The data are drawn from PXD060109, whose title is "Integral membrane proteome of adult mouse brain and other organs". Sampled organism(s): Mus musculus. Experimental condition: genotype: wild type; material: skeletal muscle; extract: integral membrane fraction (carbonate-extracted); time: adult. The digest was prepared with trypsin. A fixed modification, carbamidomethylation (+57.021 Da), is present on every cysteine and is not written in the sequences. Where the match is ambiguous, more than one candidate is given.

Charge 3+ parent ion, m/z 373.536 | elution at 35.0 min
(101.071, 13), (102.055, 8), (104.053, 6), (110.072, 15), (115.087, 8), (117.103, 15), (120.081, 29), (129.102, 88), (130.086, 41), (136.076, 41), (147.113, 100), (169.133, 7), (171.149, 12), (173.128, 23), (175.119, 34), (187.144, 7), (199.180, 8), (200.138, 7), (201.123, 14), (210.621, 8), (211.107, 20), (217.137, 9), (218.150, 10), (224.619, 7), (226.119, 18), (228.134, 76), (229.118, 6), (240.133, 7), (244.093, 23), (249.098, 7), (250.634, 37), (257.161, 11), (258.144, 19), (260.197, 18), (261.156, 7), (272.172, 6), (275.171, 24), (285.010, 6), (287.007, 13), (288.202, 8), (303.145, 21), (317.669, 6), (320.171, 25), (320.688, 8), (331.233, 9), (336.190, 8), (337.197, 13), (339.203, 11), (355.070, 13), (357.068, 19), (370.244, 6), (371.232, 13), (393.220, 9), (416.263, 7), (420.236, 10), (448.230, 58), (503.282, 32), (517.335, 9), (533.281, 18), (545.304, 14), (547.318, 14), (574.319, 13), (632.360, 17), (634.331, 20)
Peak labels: 101.07 = Imm-Q; 129.10 = y1-18; 130.09 = y1-17; 136.08 = Imm-Y; 147.11 = y1; 224.62 = b3^2; 260.20 = y2; 303.15 = b2-17; 320.17 = b2; 336.19 = y6^2; 370.24 = y3-18; 371.23 = y3-17; 420.24 = a3; 448.23 = b3; 503.28 = y4; 574.32 = y5
Proposed peptide: YRQPADQLK - very strong
Formula: C49H79N15O15 | Monoisotopic mass: 1117.5880 Da | Explained intensity: 42% | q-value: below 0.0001 | Organism: Mus musculus | Observed mass: 1117.586 Da | Stretches of unproven order: Y1-R2, D6-Q7